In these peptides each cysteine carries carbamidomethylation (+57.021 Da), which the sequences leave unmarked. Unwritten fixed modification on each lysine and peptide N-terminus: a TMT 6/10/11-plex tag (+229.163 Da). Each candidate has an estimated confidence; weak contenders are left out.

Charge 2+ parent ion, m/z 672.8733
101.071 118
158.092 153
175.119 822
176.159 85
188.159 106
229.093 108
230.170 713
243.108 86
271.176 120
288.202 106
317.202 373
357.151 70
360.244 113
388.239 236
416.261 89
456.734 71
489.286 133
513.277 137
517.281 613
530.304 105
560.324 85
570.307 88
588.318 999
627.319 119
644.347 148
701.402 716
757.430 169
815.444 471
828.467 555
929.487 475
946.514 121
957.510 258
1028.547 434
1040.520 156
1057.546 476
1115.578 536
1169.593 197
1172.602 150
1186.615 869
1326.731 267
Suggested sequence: SAEALNNQIR, confident, 99%
Modifications: only the fixed ones; Chemical formula: C53[13C]4H98N17[15N]O19; Precursor error: -3.0 ppm; Matched intensity: 79%; Backbone bonds with an ion: 9 of 9; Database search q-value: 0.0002; Measured neutral mass: 1343.732 Da; Order not shown by the fragments: none
Peak identities:
y1	175.119
y2	288.202
y3	416.261
y4	530.304
y5	644.347
y6	757.430
y7	828.467
y8	957.510
y9	1028.547
b1	317.202
b2	388.239
b3	517.281
b4	588.318
b5	701.402
b6	815.444
b7	929.487
b8	1057.546
y1-17	158.092
y2-17	271.176
y4-17	513.277
y5-17	627.319
b4-18	570.307
b8-17	1040.520
a2	360.244
a3	489.286
a4	560.324
int(NN)	229.093
int(NQ)	243.108
int(NNQ)	357.151
Imm-Q	101.071
intact tag	230.170

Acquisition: Biological source: Staphylococcus aureus. Recorded for this sample: tmt mix: ticagrelor doses and temperatures (2D thermal proteome profiling). Proteolysis was carried out with trypsin. Acquisition was done on Q Exactive.